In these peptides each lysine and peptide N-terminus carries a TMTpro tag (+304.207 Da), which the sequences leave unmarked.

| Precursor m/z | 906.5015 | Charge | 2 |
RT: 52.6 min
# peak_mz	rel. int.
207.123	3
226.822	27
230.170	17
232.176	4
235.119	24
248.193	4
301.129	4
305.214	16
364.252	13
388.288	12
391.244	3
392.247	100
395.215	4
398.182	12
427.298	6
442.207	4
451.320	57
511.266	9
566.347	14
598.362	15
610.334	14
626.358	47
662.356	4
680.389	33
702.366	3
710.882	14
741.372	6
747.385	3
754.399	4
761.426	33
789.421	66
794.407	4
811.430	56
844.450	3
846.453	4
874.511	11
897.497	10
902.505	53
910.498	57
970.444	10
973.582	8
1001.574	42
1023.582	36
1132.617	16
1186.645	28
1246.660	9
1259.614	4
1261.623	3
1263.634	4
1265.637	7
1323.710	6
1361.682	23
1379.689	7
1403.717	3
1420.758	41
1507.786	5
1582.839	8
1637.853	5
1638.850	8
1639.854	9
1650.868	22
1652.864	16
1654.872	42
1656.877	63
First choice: SPHYIVMNDK - 99%
Modified residues: only the fixed ones; Chemical formula: C69[13C]14H132N16[15N]4O22S; Calculated mass: 1810.9897 Da; Precursor error: -0.7 ppm; Share of listed intensity explained: 74%; Bonds covered: 9 of 9; Measured neutral mass: 1810.988 Da; Order not fixed by the main ion series: none
Ion assignments: y1 (451.320); y2 (566.347); y3 (680.389); y4 (811.430); y5 (910.498); y6 (1023.582); y7 (1186.645); y8 (1323.710); y8^2 (662.356); y9 (1420.758); y9^2 (710.882); b1 (392.247); b3 (626.358); b4 (789.421); b5 (902.505); b6 (1001.574); b7 (1132.617); b8 (1246.660); b9 (1361.682); y4-17 (794.407); y9-17^2 (702.366); a1 (364.252); a3 (598.362); a4 (761.426); a5 (874.511); a6 (973.582); precursor-18^2 (897.497); int(PH-28) (207.123); int(PH) (235.119); int(HY) (301.129); int(PHY) (398.182); int(PHYI) (511.266); int(PHYIV) (610.334); int(PHYIVM) (741.372); cleaved tag (305.214)

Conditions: Peptides were produced with trypsin as the protease. Acquisition instrument: Orbitrap Fusion Lumos.